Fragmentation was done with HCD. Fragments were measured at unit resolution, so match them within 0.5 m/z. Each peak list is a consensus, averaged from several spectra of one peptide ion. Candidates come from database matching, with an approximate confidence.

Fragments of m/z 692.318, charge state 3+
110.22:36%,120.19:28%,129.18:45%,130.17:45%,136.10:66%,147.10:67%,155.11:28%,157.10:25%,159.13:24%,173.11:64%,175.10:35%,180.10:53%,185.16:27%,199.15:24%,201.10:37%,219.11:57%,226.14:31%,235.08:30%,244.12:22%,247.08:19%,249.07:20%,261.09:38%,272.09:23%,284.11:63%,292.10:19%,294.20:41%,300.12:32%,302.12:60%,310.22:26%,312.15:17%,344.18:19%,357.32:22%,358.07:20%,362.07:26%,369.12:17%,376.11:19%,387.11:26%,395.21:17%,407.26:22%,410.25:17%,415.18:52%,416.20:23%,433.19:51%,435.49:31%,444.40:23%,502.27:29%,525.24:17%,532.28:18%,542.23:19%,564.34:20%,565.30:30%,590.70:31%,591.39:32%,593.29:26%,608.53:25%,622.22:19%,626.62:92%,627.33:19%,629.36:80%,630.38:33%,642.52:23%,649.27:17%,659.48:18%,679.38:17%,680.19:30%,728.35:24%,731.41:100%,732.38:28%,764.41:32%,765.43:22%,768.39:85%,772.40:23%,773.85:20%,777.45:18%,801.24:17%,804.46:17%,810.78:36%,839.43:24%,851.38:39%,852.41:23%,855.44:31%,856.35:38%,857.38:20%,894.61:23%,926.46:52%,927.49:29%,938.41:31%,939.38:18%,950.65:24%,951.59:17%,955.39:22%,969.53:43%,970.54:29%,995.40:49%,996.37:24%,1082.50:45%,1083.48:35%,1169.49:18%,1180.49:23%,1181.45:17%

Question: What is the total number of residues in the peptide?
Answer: It has 20 residues.

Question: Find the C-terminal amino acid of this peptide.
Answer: Lysine, K.

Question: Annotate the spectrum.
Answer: y1 +K = 147.10; y2 +F = 294.20; y3 +L = 407.26; y4 +W = 593.29; y6 +GN = 764.41; y7 +S = 851.38; y8 +S = 938.41; y9 +G = 995.40; y10 +S = 1082.50; y10++ = 542.23; y11 +S = 1169.49; b2 +LM[Oxidation] = 261.09; b3 +T = 362.07; b4 +A = 433.19; b3-H2O = 344.18; b4-H2O = 415.18; a5 = 502.27; Imm-F = 120.19; Imm-W = 159.13; y7 iso1 = 852.41; y8 iso1 = 939.38; y9 iso1 = 996.37; y10 iso1 = 1083.48

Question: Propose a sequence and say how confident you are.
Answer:
* LM[Oxidation]TAPSDSSSSGSSGNWLFK (confident)

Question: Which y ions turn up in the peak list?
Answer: y1, y2, y3, y4, y6, y7, y8, y9, y10 and y11.